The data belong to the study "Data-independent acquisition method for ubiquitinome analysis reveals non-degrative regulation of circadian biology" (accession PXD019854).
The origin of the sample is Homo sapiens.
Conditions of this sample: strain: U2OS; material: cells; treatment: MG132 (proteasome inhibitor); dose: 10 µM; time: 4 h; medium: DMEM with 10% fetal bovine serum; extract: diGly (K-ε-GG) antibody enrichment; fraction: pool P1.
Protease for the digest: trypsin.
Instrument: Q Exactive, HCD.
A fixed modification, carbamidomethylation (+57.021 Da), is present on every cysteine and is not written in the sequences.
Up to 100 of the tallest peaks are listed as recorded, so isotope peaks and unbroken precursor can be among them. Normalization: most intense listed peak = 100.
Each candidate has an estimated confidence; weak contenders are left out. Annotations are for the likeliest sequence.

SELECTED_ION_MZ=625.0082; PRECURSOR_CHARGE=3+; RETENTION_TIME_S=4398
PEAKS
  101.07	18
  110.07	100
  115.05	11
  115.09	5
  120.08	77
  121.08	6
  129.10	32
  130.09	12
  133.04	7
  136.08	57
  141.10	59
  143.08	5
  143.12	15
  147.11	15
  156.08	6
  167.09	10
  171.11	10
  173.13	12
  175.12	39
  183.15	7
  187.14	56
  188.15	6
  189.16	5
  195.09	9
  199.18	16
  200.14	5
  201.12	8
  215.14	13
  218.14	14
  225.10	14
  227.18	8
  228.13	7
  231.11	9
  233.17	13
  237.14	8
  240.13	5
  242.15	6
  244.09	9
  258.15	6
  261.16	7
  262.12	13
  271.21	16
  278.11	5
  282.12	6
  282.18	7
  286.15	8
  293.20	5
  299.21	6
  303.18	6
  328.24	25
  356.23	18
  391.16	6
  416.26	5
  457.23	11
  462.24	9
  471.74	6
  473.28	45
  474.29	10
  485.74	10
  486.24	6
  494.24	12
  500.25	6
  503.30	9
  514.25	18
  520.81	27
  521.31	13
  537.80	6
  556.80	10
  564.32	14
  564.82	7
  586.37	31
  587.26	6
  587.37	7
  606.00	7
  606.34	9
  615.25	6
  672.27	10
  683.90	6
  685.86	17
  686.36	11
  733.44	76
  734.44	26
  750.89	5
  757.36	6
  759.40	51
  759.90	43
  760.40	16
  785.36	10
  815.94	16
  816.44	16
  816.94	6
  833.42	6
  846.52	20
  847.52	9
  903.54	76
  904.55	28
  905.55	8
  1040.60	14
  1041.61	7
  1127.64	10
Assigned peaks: y1 = 175.12 | y2 = 303.18 | y3 = 416.26 | y4 = 473.28 | y5 = 586.37 | y6 = 733.44 | y7 = 846.52 | y8 = 903.54 | y9 = 1040.60 | y9²⁺ = 520.81 | y10 = 1127.64 | y10²⁺ = 564.32 | y12²⁺ = 685.86 | y13²⁺ = 759.40 | y14²⁺ = 815.94 | b2 = 356.23 | b3 = 503.30 | b6 = 833.42 | b7²⁺ = 485.74 | b8²⁺ = 514.25 | y2-NH3 = 286.15 | y13-NH3²⁺ = 750.89 | a2 = 328.24 | internal GI-CO = 143.12 | internal HG-CO = 167.09 | internal GI = 171.11 | internal HG = 195.09 | internal SH = 225.10 | internal LF-CO = 233.17 | internal LQ = 242.15 | internal NE = 244.09 | internal LF = 261.16 | internal FN = 262.12 | internal SHG = 282.12 | internal FNE = 391.16 | imm. Q = 101.07 | imm. H = 110.07 | imm. F = 120.08 | imm. F 13C = 121.08 | y4 13C = 474.29 | b7²⁺ 13C = 486.24 | y9²⁺ 13C = 521.31 | y10²⁺ 13C = 564.82 | y5 13C = 587.37 | y12²⁺ 13C = 686.36 | y6 13C = 734.44 | y13²⁺ 13C = 759.90 | y13²⁺ 13C2 = 760.40 | y14²⁺ 13C = 816.44 | y14²⁺ 13C2 = 816.94 | y7 13C = 847.52 | y8 13C = 904.55 | y8 13C2 = 905.55 | y9 13C = 1041.61
Sequence: K[+114.0429]LFNESHGIFLGLQR
Estimated confidence: 0.99
Mods: a diglycine remnant of ubiquitin on K1; Chemical formula: C85H133N25O23; Monoisotopic mass: 1872.0006 Da; Precursor error: +1.1 ppm; Share of listed intensity explained: 66%; Bond coverage: 13 of 14; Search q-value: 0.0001; Protein match: Nuclear pore complex protein Nup85 (NUP85, Q9BW27); Observed mass: 1872.003 Da